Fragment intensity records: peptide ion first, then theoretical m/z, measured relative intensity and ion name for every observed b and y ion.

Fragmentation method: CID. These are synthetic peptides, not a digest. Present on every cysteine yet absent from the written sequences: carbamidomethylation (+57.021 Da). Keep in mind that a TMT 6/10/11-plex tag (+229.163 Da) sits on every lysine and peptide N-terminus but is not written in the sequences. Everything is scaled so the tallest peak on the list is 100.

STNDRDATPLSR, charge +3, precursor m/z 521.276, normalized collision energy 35
175.119=16 = y_1
188.121=1 = y_3^2
236.648=5 = y_4^2
262.151=5 = y_2
287.171=1 = y_5^2
317.202=4 = b_1
322.690=2 = y_6^2
375.235=5 = y_3
380.203=1 = y_7^2
402.214=27 = b_5^2
418.250=6 = b_2
458.254=100 = y_8^2
459.728=77 = b_6^2
472.288=45 = y_4
495.246=13 = b_7^2
532.293=10 = b_3
545.770=30 = b_8^2
572.789=6 = y_10^2
573.336=15 = y_5
594.296=6 = b_9^2
623.313=6 = y_11^2
644.373=35 = y_6
647.320=74 = b_4
650.838=53 = b_10^2
694.354=37 = b_11^2
759.400=21 = y_7
1090.533=1 = b_8

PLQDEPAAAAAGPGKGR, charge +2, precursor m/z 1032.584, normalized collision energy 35
440.307=9 = b_2
568.366=13 = b_3
589.398=1 = y_3
626.870=5 = y_12^2
646.420=1 = y_4
683.393=100 = b_4
691.391=11 = y_13^2
743.473=10 = y_5
748.905=1 = y_14^2
800.494=19 = y_6
812.435=45 = b_5
871.531=14 = y_7
909.488=4 = b_6
917.017=4 = b_15^2
942.568=13 = y_8
945.528=10 = b_16^2
980.525=9 = b_7
1013.605=10 = y_9
1051.562=8 = b_8
1084.642=9 = y_10
1122.599=11 = b_9
1155.680=5 = y_11
1193.636=12 = b_10
1252.732=68 = y_12
1264.673=12 = b_11
1321.695=9 = b_12
1381.775=76 = y_13
1496.802=15 = y_14
1624.860=5 = y_15
1737.944=2 = y_16
1833.027=2 = b_15

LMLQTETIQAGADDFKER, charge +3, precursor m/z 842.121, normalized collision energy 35
304.162=1 = y_2
331.213=2 = y_3^2
343.254=22 = b_1
404.748=100 = y_4^2
462.261=6 = y_5^2
474.295=32 = b_2
519.775=4 = y_6^2
555.293=20 = y_7^2
583.804=13 = y_8^2
587.379=30 = b_3
661.419=4 = y_3
683.352=13 = y_10^2
715.437=46 = b_4
739.894=9 = y_11^2
790.418=29 = y_12^2
808.488=23 = y_4
816.485=20 = b_5
854.939=8 = y_13^2
905.463=3 = y_14^2
923.515=18 = y_5
945.528=31 = b_6
969.492=9 = y_15^2
1026.034=20 = y_16^2
1038.542=12 = y_6
1046.575=31 = b_7
1091.554=62 = y_17^2
1109.579=9 = y_7
1111.101=8 = b_16^2
1159.659=18 = b_8
1166.600=47 = y_8
1175.622=81 = b_17^2
1237.637=29 = y_9
1287.718=12 = b_9
1358.755=7 = b_10
1365.696=11 = y_10
1415.777=2 = b_11
1478.780=4 = y_11
1486.814=2 = b_12
1579.828=3 = y_12
1601.841=21 = b_13
1708.870=1 = y_13
1716.868=22 = b_14
1809.918=2 = y_14

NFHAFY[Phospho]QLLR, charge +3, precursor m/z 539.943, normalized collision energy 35
175.119=9 = y_1
288.203=10 = y_2
314.674=100 = b_3^2
344.213=10 = b_1
350.192=67 = b_4^2
386.691=2 = y_5^2
401.287=11 = y_3
423.727=14 = b_5^2
460.225=15 = y_6^2
491.282=68 = b_2
495.744=36 = y_7^2
529.346=21 = y_4
545.241=8 = b_6^2
564.273=7 = y_8^2
609.271=33 = b_7^2
628.340=55 = b_3
637.808=3 = y_9^2
665.813=24 = b_8^2
699.378=12 = b_4
722.355=6 = b_9^2
772.375=53 = y_5
846.446=1 = b_5
919.444=56 = y_6
990.481=34 = y_7